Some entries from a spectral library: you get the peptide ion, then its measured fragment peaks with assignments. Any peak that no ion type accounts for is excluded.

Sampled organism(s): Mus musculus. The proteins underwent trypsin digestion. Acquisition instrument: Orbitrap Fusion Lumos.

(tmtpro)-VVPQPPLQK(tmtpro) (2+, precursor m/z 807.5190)
101.072	6 immonium Q
226.120	8 internal PQ
305.216	44 intact tag
376.295	24 a1
404.285	88 b1
436.256	17 internal QPPL
443.791	16 y5++
451.322	43 y1
475.359	6 a2
503.354	55 b2
562.356	4 y2-NH3
579.384	13 y2
692.467	7 y3
728.469	20 b4
789.513	20 y4
886.571	100 y5
1111.681	13 y7
Posterior probability: 99%

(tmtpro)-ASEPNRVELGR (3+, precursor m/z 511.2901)
102.055	17 immonium E
112.088	35 immonium R-NH3
158.093	28 y1-NH3
175.120	64 y1
215.116	21 y2-NH3
232.142	23 y2
305.216	93 intact tag
345.226	46 y3
348.259	25 a1
376.253	71 b1
462.256	15 y8-NH3++
463.290	22 b2
470.772	100 y8++
474.270	19 y4
573.342	29 y5
592.327	39 b3
594.326	21 b8++
596.315	13 internal PNRVE
826.460	20 y7-NH3
923.513	85 y8-NH3
1139.592	29 y10-NH3
Posterior probability: 99%